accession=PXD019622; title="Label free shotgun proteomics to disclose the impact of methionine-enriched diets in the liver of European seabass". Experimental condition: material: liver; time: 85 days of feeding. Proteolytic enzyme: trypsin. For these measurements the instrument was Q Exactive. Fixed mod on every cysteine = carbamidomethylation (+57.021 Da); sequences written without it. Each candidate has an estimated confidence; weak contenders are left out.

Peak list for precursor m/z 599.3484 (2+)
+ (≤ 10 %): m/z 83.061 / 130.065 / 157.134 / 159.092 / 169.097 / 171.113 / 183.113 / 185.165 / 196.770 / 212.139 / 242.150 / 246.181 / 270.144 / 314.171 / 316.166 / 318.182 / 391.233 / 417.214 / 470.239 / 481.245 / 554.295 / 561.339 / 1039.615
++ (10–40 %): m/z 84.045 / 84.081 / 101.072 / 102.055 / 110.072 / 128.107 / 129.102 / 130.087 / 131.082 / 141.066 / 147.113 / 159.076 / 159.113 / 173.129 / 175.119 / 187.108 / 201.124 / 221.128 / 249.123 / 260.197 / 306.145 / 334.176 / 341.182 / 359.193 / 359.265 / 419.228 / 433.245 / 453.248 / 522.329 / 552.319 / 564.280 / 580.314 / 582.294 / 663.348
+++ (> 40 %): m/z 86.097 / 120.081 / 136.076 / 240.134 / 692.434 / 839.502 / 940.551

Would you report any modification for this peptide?
No reportable modification.

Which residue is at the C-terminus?
Lysine [K].

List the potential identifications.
{"ASVTFGLYVIK": "99%"}

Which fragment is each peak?
m/z 147.113: y1
m/z 260.197: y2
m/z 359.265: y3
m/z 522.329: y4
m/z 692.434: y6
m/z 839.502: y7
m/z 940.551: y8
m/z 1039.615: y9
m/z 159.076: b2
m/z 359.193: b4
m/z 129.102: y1-H2O
m/z 130.087: y1-NH3
m/z 141.066: b2-H2O
m/z 240.134: b3-H2O
m/z 341.182: b4-H2O
m/z 131.082: a2
m/z 159.113: internal-SV-CO
m/z 169.097: internal-SV-H2O
m/z 171.113: internal-GL
m/z 173.129: internal-VT-CO
m/z 183.113: internal-VT-H2O
m/z 187.108: internal-SV
m/z 201.124: internal-VT
m/z 221.128: internal-TF-CO
m/z 249.123: internal-TF
m/z 306.145: internal-TFG
m/z 318.182: internal-FGL
m/z 334.176: internal-GLY
m/z 419.228: internal-TFGL
m/z 433.245: internal-GLYV
m/z 481.245: internal-FGLY
m/z 84.081: Imm-K-NH3
m/z 86.097: Imm-L/I
m/z 120.081: Imm-F
m/z 136.076: Imm-Y